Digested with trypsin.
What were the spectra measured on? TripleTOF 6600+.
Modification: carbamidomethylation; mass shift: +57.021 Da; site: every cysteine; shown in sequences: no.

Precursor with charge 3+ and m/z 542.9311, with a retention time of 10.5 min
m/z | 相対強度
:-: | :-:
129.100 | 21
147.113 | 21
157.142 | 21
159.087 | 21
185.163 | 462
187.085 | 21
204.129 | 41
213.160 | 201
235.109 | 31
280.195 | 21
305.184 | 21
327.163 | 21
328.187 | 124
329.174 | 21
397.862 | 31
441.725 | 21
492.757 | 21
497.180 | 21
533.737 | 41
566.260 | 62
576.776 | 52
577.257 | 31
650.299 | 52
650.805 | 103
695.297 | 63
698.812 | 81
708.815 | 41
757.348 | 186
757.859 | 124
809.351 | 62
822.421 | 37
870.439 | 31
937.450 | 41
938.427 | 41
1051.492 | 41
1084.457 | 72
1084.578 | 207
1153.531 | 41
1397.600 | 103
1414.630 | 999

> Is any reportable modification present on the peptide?
No, nothing to report.

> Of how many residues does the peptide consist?
The peptide has 14 residues.

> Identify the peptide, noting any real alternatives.
* LVDFTNKNECTTGK (confidence 0.99)

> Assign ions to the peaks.
y1 147.113, y3 305.184, y5 566.260, y6 695.297, y7 809.351, y8 937.450, y9 1051.492, y10²⁺ 576.776, y11²⁺ 650.299, y12 1414.630, y13²⁺ 757.348, b2 213.160, b3 328.187, y12-NH3 1397.600, y12-H2O²⁺ 698.812, a2 185.163

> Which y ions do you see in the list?
y1, y3, y5, y6, y7, y8, y9, y10, y11, y12 and y13.

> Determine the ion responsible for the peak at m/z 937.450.
m/z 937.450 = y8; the last 8 residues (KNECTTGK), charge 1+.

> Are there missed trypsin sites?
n = 1; after K7.